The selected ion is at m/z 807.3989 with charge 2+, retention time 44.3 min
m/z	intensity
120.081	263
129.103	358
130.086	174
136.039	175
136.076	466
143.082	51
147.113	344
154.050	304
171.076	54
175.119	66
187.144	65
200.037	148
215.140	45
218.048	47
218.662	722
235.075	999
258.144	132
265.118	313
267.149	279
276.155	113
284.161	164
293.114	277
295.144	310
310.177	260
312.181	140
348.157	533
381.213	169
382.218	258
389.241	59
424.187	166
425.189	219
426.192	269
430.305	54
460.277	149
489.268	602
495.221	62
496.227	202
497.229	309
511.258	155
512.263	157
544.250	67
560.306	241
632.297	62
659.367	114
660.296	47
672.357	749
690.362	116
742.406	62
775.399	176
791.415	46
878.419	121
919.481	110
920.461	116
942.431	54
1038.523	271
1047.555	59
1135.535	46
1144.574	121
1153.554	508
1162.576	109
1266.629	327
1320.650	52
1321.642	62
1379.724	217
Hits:
#1 SM(ox)ILDTQHPDALEK (confident, 99%)
Chemical formula: C68H112N18O25S | Intensity explained: 41% | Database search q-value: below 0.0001 | Protein match: Titin (sls, Q9I7U4) | Protein positions: 2186-2199 | Precursor neutral mass: 1612.783 Da | Residues whose order the peaks leave open: S1-M2, T6-H8, P9-D10
Annotation: 129.103 (y1-H2O), 130.086 (y1-NH3), 147.113 (y1), 171.076 (b2-CH4SO), 235.075 (b2), 258.144 (y2-H2O), 276.155 (y2), 284.161 (b3-CH4SO), 348.157 (b3), 389.241 (y3), 460.277 (y4), 672.357 (y6), 690.362 (y12++), 775.399 (prec-CH4SO++), 942.431 (b8), 1038.523 (y9), 1135.535 (y10-H2O), 1153.554 (y10), 1266.629 (y11), 1379.724 (y12)

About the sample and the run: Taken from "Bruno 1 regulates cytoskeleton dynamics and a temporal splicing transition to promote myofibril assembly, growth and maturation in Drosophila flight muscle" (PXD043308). Derived from Drosophila melanogaster. Sample conditions: material: flight muscle. Digestion: trypsin. The peptide ions were fragmented by HCD; the mass spectrometer was Q Exactive HF.